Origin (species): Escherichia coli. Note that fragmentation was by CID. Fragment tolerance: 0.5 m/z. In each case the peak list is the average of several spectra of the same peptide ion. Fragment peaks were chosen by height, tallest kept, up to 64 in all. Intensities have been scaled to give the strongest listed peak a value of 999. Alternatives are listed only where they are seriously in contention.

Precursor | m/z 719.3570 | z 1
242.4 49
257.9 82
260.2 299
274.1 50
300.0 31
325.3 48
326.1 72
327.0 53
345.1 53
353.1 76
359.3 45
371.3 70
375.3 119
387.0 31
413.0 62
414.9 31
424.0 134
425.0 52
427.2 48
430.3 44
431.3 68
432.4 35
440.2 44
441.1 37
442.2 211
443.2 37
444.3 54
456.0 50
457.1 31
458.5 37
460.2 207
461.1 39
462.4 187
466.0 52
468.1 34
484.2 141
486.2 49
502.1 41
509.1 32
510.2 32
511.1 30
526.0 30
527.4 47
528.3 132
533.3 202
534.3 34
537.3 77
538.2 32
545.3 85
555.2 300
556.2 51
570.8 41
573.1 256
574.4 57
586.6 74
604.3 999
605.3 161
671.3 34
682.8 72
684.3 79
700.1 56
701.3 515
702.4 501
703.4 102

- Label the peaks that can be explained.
  - 260.2: y2+
- 375.3: y3+
- 442.2: b5-H2O+
- 443.2: b5-H2O+ 13C
- 460.2: b5+
- 461.1: b5+ 13C
- 462.4: y4+
- 533.3: y5+
- 534.3: y5+ 13C
- 545.3: a6+
- 555.2: b6-H2O+
- 556.2: b6-H2O+ 13C
- 573.1: b6+
- 604.3: y6+
- 605.3: y6+ 13C
- 701.3: p-H2O+

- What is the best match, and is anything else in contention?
  DAASDLK
Reliability: 99%
Other possibilities: -

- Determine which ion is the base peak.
  It is y6+ at m/z 604.3: the last 6 residues (AASDLK), charge 1+.

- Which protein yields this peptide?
  Outer-membrane lipoprotein carrier protein (lolA, P61316), residues 22 to 28.